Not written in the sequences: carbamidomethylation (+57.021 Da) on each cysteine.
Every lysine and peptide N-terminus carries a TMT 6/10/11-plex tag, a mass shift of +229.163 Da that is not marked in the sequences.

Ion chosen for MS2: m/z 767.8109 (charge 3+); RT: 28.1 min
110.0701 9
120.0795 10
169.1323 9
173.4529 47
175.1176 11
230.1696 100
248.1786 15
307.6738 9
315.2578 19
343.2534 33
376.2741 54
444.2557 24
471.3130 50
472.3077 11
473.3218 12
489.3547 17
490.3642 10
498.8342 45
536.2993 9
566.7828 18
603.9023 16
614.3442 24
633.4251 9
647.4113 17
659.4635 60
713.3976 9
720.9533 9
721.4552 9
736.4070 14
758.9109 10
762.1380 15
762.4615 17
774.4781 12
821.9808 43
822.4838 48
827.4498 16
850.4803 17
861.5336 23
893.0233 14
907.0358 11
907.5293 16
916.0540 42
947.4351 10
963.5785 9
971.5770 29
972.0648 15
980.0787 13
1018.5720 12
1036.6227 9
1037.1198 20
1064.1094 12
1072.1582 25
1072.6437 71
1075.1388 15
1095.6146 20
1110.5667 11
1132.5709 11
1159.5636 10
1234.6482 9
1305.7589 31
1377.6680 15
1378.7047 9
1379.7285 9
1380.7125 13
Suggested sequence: IQPAKPISFSN[+0.9840]GIIK [99%]
Modifications: deamidation on N11
Monoisotopic mass: 2300.4076 Da
Mass error: +1.4 ppm
Matched intensity: 57%
Bond coverage: 11 of 14
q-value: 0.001
Measured neutral mass: 2300.411 Da
Order taken from the database: P3-K5, P6-I7
Interpreted peaks:
120.0795 → imm(F)
230.1696 → intact tag
315.2578 → a1
343.2534 → b1
376.2741 → y1
471.3130 → b2
489.3547 → y2
498.8342 → b5++
603.9023 → b7++
647.4113 → b8++
659.4635 → y4
720.9533 → b9++
721.4552 → b9++ iso1
762.1380 → precursor-NH3+++
774.4781 → y5
821.9808 → b11++
822.4838 → b11++ iso1
850.4803 → b12++
861.5336 → y6
907.0358 → b13++
907.5293 → y13-NH3++
916.0540 → y13++
963.5785 → b14++
971.5770 → y14-NH3++
980.0787 → y14++
1095.6146 → y8
1305.7589 → y10

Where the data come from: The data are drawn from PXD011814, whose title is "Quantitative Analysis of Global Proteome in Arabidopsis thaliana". Organism: Arabidopsis thaliana. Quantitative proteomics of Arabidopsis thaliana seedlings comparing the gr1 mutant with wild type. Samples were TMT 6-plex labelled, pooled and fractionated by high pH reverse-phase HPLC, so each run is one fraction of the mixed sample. Sample conditions: material: seedling. The digest was prepared with trypsin. Setup: Q Exactive, HCD.